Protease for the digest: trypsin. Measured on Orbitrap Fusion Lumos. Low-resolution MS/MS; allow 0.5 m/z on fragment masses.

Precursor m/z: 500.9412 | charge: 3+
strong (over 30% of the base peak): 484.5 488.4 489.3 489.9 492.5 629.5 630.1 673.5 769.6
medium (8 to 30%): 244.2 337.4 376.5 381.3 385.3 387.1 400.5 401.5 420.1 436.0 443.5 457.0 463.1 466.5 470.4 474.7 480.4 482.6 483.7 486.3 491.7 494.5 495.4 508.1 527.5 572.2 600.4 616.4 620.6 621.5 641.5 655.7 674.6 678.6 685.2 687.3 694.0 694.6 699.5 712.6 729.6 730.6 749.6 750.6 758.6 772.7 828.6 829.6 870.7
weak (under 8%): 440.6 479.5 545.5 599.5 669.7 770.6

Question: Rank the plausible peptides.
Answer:
#1 NEDKELVGKPLMK [high]

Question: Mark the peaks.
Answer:
b2: 244.2
y6++: 337.4
y7++: 387.1
y8++ or b8++: 443.5
y4-H2O or b4-NH3: 470.4
y4: 488.4
precursor-H2O+++: 495.4
y9++: 508.1
y10++: 572.2
y5 or b5: 616.4
y11++: 629.5
y6: 673.5
y6 13C: 674.6
y12++: 694.0
b6: 729.6
b6 13C: 730.6
y7: 772.7
b7: 828.6
b7 13C: 829.6